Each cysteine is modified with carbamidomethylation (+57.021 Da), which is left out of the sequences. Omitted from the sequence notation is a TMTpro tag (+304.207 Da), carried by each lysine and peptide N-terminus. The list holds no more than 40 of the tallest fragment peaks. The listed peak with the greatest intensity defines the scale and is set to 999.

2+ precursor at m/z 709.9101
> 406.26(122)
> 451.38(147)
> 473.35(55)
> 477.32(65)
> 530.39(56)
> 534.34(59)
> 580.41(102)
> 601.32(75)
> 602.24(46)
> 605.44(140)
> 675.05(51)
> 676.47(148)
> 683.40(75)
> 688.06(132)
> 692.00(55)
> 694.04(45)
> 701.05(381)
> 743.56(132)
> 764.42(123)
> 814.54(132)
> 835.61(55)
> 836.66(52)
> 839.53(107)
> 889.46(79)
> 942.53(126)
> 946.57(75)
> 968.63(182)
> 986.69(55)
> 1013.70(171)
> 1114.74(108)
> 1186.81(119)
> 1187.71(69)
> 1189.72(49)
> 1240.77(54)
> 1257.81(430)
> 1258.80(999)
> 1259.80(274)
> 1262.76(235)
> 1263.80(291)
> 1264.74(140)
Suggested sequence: TAGAAYEK (confidence 99%)
Calculated mass: 1417.8062 Da; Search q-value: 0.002
Annotation:
701.05,precursor-H2O(2+)
968.63,b7
1013.70,y7
676.47,b5
451.38,y1
605.44,b4
743.56,y3
814.54,y4
942.53,y6
406.26,b1
839.53,b6
580.41,y2
477.32,b2
534.34,b3

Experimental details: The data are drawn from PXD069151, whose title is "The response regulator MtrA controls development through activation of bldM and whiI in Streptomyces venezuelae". Species of origin: Streptomyces venezuelae. The sample: strain: NRRL B-65442; material: mycelium from agar colonies; time: 5 days; mixed channels: wild type and mtrA deletion, each on MYM agar and R2YE agar; genome: NZ_CP018074.1. The protein sample was treated with trypsin for digestion. Fragmentation was carried out by CID, with Orbitrap Eclipse as the instrument. Fragment tolerance: 0.5 m/z.